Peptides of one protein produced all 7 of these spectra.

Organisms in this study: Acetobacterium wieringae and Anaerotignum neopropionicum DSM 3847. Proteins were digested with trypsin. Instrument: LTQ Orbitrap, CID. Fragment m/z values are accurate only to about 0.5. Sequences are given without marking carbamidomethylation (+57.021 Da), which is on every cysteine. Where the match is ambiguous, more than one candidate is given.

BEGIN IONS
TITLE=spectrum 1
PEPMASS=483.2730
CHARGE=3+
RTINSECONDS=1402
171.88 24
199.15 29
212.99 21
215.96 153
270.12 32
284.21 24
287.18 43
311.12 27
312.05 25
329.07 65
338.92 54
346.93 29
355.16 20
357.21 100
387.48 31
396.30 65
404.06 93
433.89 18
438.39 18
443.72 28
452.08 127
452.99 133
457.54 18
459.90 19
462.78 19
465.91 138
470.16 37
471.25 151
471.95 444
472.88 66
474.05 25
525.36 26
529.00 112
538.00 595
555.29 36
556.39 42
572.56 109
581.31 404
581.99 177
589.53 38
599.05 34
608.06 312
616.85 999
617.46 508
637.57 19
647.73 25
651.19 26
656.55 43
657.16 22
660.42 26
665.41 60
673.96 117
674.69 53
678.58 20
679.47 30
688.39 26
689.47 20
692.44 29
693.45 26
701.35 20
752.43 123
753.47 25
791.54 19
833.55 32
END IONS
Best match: TNASLGLVHSLAHK
Estimated probability: 99%
What each peak is:
215.96,b2
270.12,b3-NH3
284.21,y2
287.18,b3
355.16,y3
357.21,b4-NH3
396.30,y7^2
452.99,y8^2
529.00,y10-H2O^2
538.00,y10^2
555.29,y5
572.56,y11-H2O^2
581.31,y11^2
608.06,y12-H2O^2
616.85,y12^2
673.96,y13^2
692.44,y6
791.54,y7

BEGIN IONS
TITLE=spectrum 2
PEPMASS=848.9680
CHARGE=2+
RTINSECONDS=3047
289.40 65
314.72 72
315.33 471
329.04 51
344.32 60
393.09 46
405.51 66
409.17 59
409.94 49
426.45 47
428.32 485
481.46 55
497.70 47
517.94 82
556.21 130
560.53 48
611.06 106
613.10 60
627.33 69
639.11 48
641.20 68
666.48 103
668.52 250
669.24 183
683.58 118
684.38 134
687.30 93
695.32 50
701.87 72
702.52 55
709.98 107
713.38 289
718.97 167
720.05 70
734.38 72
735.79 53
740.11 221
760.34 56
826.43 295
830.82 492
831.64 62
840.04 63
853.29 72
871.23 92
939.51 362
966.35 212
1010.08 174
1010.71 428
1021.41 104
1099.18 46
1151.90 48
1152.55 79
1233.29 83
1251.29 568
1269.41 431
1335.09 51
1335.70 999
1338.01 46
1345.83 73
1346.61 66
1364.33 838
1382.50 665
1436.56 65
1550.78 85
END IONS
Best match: EMTPDIALLDAVIPAK
Estimated probability: 99%
What each peak is:
315.33,y3
428.32,y4
556.21,b5-H2O
611.06,y12-H2O^2
668.52,y13^2
669.24,b6-H2O
687.30,b6
695.32,y7-H2O
709.98,y14-H2O^2
713.38,y7
718.97,y14^2
740.11,b7-H2O
826.43,y8
840.04,p-H2O^2
853.29,b8-H2O
871.23,b8
939.51,y9
966.35,b9-H2O
1010.71,y10
1152.55,b11-H2O
1269.41,b12
1335.70,y13
1382.50,b13
1550.78,b15

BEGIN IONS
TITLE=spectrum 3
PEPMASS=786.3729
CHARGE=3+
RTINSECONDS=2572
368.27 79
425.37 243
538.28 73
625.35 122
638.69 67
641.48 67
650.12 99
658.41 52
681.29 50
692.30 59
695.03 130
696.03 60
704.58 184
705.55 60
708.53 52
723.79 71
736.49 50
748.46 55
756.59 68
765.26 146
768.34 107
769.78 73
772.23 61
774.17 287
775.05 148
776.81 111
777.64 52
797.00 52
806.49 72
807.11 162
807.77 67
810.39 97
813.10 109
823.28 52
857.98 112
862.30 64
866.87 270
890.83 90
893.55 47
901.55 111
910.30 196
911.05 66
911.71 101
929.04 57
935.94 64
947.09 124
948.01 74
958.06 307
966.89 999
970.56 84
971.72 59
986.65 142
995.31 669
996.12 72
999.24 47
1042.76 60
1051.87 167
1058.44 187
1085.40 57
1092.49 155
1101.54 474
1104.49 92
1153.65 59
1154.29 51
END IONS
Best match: EDMHNASALAGMAFTNASLGLVH
Estimated probability: 99%
What each peak is:
368.27,y3
425.37,y4
538.28,y5
625.35,y6
681.29,b6-NH3
695.03,y14^2
723.79,b14^2
768.34,b7-NH3
810.39,y8
866.87,b17^2
893.55,y9-H2O
901.55,b18-H2O^2
910.30,b18^2
911.71,y9
958.06,b19-H2O^2
966.89,b19^2
986.65,b20-H2O^2
995.31,b20^2
1051.87,b21^2
1058.44,y10
1101.54,b22^2

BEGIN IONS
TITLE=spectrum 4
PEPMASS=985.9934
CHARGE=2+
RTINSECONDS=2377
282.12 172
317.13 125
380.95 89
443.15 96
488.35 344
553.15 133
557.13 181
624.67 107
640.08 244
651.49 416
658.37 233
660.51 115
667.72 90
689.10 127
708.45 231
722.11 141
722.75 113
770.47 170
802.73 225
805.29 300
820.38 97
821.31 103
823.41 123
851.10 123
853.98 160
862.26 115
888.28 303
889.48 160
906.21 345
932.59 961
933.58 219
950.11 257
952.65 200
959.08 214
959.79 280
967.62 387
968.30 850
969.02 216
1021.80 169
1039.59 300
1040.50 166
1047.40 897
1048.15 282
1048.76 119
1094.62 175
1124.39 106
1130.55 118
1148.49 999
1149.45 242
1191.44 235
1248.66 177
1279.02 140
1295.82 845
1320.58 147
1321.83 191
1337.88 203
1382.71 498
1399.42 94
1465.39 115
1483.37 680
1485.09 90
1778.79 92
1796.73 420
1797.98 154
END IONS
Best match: VSTEATSFTDPLAYEAIR
Estimated probability: 99%
What each peak is:
488.35,y4 or b5
651.49,y5
658.37,b7-H2O
805.29,b8-H2O
823.41,b8
932.59,y8
933.58,y8 13C
1039.59,b10
1040.50,b10 13C
1047.40,y9
1130.55,y10-H2O
1148.49,y10
1149.45,y10 13C
1295.82,y11
1320.58,b13
1382.71,y12
1778.79,b17-H2O
1796.73,b17

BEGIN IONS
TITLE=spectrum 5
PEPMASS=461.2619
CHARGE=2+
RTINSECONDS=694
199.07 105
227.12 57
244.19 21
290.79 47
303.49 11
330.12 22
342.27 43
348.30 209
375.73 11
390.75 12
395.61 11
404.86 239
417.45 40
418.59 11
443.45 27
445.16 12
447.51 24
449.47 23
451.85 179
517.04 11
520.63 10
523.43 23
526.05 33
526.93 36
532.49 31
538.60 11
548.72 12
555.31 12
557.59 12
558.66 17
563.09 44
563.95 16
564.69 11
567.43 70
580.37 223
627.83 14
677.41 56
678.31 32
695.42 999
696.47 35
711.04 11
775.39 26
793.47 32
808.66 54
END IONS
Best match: IIDYNRK
Estimated probability: 99%
What each peak is:
199.07,a2
227.12,b2
290.79,y4^2
342.27,b3
348.30,y5^2
404.86,y6^2
417.45,y3
418.59,y3 13C
580.37,y4
677.41,y5-H2O
695.42,y5
696.47,y5 13C
775.39,b6
808.66,y6

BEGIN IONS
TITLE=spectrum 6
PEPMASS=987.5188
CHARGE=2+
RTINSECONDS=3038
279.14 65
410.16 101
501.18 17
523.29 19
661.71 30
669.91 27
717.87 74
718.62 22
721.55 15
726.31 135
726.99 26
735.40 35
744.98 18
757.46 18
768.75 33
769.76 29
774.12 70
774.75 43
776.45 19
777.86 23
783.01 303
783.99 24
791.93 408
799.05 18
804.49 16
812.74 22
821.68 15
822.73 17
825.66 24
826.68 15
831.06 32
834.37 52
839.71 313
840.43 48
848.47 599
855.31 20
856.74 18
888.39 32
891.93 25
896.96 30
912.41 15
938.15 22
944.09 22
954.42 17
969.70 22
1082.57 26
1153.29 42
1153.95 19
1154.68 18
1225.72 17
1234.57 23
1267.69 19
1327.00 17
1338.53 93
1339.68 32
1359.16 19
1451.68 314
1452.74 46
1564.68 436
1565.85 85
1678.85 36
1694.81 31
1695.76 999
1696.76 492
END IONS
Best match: IGGEFGITHGLANAILMPY
Estimated probability: 99%
What each peak is:
279.14,y2
410.16,y3
669.91,b14^2
726.31,b15^2
783.01,b16^2
848.47,b17^2
896.96,b18^2
912.41,b9
1082.57,b11
1153.29,b12
1338.53,b14
1339.68,b14 13C
1451.68,b15
1564.68,b16
1565.85,b16 13C
1678.85,b17-NH3
1695.76,b17
1696.76,b17 13C

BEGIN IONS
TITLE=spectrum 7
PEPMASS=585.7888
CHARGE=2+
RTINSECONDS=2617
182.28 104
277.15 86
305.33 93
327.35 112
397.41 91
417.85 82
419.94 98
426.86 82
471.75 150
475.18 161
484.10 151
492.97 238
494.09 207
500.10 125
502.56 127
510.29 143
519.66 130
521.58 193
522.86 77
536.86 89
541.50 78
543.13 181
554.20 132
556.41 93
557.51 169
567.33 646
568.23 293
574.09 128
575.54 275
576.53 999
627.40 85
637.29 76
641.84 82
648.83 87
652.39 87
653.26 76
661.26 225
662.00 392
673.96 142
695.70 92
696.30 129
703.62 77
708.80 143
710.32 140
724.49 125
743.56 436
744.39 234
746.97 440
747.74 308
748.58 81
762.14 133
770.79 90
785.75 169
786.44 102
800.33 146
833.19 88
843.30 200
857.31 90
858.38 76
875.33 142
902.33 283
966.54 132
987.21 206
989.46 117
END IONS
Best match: DIVFGEGALSY
Estimated probability: 95%
What each peak is:
475.18,b4
510.29,y5
576.53,p-H2O^2
661.26,b6
696.30,y7
843.30,y8
902.33,b9
989.46,b10

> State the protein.
Iron-containing alcohol dehydrogenase (FXB42_01820, A0A5D0WWM4, Acetobacterium wieringae).

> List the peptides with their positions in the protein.
DIVFGEGALSY (11-21), EMTPDIALLDAVIPAK (166-181), VSTEATSFTDPLAYEAIR (203-220), EDMHNASALAGMAFTNASLGLVH (240-262), TNASLGLVHSLAHK (254-267), IGGEFGITHGLANAILMPY (268-286), IIDYNRK (287-293).

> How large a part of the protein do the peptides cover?
26%, that is 99 of 385 residues.